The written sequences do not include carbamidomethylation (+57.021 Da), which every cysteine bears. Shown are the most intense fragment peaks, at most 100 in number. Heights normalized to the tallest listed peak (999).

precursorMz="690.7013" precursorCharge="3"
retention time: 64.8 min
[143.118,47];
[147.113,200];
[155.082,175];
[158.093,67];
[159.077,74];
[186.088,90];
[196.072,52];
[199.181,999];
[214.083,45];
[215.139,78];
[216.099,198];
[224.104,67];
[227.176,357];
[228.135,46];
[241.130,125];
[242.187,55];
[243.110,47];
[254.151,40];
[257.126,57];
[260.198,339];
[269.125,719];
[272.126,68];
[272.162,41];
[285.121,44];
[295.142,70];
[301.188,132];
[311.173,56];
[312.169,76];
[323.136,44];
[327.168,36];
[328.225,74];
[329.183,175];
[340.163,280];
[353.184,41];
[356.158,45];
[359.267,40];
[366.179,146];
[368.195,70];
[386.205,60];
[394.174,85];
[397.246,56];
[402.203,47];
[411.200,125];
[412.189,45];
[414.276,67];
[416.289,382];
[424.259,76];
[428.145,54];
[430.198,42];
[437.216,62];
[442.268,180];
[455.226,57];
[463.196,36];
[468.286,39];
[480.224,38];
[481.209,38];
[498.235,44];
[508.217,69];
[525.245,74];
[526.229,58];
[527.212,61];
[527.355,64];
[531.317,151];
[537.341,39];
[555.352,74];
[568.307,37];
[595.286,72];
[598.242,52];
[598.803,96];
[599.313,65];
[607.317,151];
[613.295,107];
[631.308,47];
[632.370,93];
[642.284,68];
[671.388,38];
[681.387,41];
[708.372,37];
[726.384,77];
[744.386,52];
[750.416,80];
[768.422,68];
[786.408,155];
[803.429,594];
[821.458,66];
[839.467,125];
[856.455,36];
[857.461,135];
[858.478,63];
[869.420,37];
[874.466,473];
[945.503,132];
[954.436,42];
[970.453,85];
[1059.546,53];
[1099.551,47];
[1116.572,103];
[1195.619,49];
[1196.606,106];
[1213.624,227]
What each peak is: 147.113 -> y1 +K | 260.198 -> y2 +L | 359.267 -> y3 +V | 416.289 -> y4 +G | 531.317 -> y5 +D | 632.370 -> y6 +T | 803.429 -> y8 +NG | 874.466 -> y9 +A | 945.503 -> y10 +A | 1059.546 -> y11 +N | 1116.572 -> y12 +G | 1213.624 -> y13 +P | 607.317 -> y13²⁺ | 227.176 -> b2 +LI | 328.225 -> b3 +T | 442.268 -> b5 +GG | 555.352 -> b6 +L | 242.187 -> y2-H2O | 786.408 -> y8-NH3 | 856.455 -> y9-H2O | 1099.551 -> y12-NH3 | 1195.619 -> y13-H2O | 598.803 -> y13-NH3²⁺ | 424.259 -> b5-H2O | 537.341 -> b6-H2O | 768.422 -> b9-H2O | 839.467 -> b10-H2O | 199.181 -> a2 | 414.276 -> a5 | 527.355 -> a6 | 155.082 -> internal PG | 158.093 -> internal NA-CO | 159.077 -> internal TG | 186.088 -> internal NA | 215.139 -> internal IT | 216.099 -> internal TGG | 228.135 -> internal GGL | 243.110 -> internal GNA | 254.151 -> internal ITG-H2O | 257.126 -> internal NAA | 269.125 -> internal PGN | 272.126 -> internal DGV | 272.162 -> internal ITG | 329.183 -> internal ITGG | 340.163 -> internal APGN | 411.200 -> internal PGNAA | 525.245 -> internal PGNAAN
ID: LITGGLGSSAPGNAANGTDGVLK
Reliability: 0.99
Precursor error: +3.3 ppm; Neutral mass: 2069.082 Da

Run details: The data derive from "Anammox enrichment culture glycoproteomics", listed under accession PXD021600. Species in the dataset: Candidatus Kuenenia stuttgartensis and Candidatus Brocadia sapporoensis. Sample conditions: material: enrichment culture biomass. Cleaved with trypsin. Recorded with HCD fragmentation (instrument: Q Exactive).